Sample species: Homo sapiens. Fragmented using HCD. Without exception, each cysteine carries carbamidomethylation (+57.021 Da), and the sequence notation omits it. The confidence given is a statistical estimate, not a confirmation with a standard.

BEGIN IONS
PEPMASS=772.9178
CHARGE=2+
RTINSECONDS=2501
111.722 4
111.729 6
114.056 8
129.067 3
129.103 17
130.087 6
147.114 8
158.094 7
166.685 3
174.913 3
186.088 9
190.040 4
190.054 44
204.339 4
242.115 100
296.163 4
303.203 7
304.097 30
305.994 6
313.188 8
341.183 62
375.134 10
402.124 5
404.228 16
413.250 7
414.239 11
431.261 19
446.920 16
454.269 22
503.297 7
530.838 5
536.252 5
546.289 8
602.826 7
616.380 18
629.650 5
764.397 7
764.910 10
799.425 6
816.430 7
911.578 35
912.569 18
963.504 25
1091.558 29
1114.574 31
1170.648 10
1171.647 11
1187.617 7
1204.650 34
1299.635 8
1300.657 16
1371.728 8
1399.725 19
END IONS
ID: [Acetyl]-AQVLQFNRDQGVK
Probability: 99%
Mods: acetylation on the N-terminus | Elemental formula: C67H109N21O21 | Mass error: +6.7 ppm | Matched intensity: 58% | Bonds covered: 11 of 12 | Protein match: Serpin B10 (SERPINB10, P48595) | Location: 55-67 | Precursor neutral mass: 1543.821 Da
Fragment annotation: 242.115 b2, 341.183 b3, 1204.650 y10, 1114.574 b9, 1091.558 y9, 963.504 y8, 454.269 b4, 431.261 y4, 129.103 y1-H2O, 414.239 y4-NH3, 186.088 internal QG, 114.056 b1, 147.114 y1, 546.289 y5, 1299.635 b11, 313.188 a3, 816.430 y7, 1187.617 y10-NH3, 158.094 internal QG-CO, 764.397 precursor-NH3++, 413.250 y4-H2O, 303.203 y3, 602.826 y10++, 130.087 y1-NH3